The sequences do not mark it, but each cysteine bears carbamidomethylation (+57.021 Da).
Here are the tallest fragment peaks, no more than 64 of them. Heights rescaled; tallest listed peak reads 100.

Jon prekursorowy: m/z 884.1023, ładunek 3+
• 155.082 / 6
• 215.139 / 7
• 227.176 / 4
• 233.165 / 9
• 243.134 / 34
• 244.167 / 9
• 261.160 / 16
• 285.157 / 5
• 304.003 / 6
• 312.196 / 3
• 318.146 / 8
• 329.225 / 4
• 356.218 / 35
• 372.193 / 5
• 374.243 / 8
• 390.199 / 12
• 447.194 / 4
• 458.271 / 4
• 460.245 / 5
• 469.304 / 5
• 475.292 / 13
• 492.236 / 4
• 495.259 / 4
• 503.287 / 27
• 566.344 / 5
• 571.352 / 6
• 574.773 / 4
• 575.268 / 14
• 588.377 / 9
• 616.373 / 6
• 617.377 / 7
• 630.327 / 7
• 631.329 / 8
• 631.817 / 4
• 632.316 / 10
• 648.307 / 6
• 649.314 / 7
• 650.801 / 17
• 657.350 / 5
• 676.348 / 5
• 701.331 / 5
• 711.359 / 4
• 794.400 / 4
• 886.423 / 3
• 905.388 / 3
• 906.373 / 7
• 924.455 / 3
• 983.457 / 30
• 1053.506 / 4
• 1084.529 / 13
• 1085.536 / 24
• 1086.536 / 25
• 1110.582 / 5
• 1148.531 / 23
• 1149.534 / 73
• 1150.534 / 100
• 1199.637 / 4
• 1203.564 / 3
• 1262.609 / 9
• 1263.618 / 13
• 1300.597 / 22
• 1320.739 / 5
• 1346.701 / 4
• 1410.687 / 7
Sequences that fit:
* GNILNLNGAGDPLTPGYPANEYAYR (confidence 90%)
Modified residues: none | Formula: C118H176N32O38 | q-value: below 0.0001 | From protein: glutamate carboxypeptidase II (FOLH1, F1MUP1) | Location: 260-284 | Taxon: Bos taurus | Residues whose order the peaks leave open: G1-I3, L4-T14, G16-Y17, A19-N20, E21-R25
Annotated peaks: 285.16 = b3; 492.24 = y8(2+); 495.26 = b5-17; 650.80 = y11(2+); 701.33 = y5; 886.42 = y7; 983.46 = y8; 1203.56 = y10; 1300.60 = y11

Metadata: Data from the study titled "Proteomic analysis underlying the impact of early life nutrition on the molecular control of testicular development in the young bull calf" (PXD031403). The sample material stems from Bos taurus. Sample conditions: material: testes parenchyma. The proteins were cleaved with trypsin. Acquisition details: instrument Q Exactive, fragmentation HCD.